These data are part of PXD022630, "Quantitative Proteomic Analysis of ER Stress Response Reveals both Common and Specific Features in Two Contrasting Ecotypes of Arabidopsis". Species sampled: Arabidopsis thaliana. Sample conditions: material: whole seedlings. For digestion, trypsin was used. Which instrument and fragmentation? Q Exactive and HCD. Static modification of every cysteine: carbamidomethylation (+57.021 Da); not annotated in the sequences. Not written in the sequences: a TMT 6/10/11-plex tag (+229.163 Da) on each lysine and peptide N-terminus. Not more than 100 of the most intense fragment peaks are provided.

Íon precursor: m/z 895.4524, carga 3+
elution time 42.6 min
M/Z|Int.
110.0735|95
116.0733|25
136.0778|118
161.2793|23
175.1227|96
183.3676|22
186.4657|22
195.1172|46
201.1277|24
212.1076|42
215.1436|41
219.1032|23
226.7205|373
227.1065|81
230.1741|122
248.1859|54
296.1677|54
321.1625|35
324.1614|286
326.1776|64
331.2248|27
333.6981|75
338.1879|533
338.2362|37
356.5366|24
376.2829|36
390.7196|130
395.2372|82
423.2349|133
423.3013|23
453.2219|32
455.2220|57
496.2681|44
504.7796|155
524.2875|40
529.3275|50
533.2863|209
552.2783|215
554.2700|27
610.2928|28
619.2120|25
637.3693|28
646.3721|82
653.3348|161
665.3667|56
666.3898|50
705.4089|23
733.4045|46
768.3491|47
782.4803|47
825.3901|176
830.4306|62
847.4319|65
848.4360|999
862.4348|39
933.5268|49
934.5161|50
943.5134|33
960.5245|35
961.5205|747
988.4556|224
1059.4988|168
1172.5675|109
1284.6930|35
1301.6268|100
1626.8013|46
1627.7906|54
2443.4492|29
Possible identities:
1. TSDLSDLPPEVELAYGDVTDYR (prob. 99%)
Modified residues: only the fixed ones | Calculated monoisotopic mass: 2683.3068 Da | Precursor mass error: +10.6 ppm | Share of listed intensity explained: 75% | Precursor neutral mass: 2683.335 Da
Peak annotations: 136.0778 -> Y immonium; 175.1227 -> y1; 195.1172 -> int PP; 201.1277 -> int LS; 227.1065 -> int PE; 230.1741 -> whole tag; 321.1625 -> y2-NH3; 324.1614 -> int PPE; 326.1776 -> int DLP; 331.2248 -> b1; 338.1879 -> y2; 423.2349 -> int DLPP; 453.2219 -> y3; 455.2220 -> int PEVE; 533.2863 -> b3; 552.2783 -> int PPEVE; 554.2700 -> y4; 646.3721 -> b4; 653.3348 -> y5; 665.3667 -> int PPEVEL; 705.4089 -> a5; 733.4045 -> b5; 825.3901 -> y7; 830.4306 -> b6-H2O; 848.4360 -> b6; 862.4348 -> y15++; 933.5268 -> a7; 934.5161 -> a7 isotope; 943.5134 -> b7-H2O; 961.5205 -> b7; 988.4556 -> y8; 1059.4988 -> y9; 1172.5675 -> y10; 1284.6930 -> b10; 1301.6268 -> y11; 1626.8013 -> y14; 1627.7906 -> y14 isotope